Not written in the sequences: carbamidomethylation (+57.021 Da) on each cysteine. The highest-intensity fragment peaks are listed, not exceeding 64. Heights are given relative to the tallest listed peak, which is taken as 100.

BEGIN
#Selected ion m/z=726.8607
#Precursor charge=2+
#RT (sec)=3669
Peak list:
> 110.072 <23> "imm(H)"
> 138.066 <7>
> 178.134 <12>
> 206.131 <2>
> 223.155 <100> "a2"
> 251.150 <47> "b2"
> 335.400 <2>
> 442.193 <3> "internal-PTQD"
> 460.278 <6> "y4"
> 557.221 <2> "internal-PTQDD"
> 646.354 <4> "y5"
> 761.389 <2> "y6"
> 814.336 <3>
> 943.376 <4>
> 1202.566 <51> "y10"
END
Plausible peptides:
  HIPTQDDWAELK - 90%
Mods: none; Elemental formula: C65H97N17O21; Theoretical neutral mass: 1451.7045 Da; Error: +1.6 ppm; Matched intensity: 89%; Bond coverage: 4 of 11; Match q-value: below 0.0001; Precursor neutral mass: 1451.707 Da

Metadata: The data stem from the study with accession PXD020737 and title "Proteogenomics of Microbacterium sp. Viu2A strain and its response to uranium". The material is from Microbacterium sp. Proteins were cut into peptides with trypsin. The mass spectrometer used for acquisition was Q Exactive HF.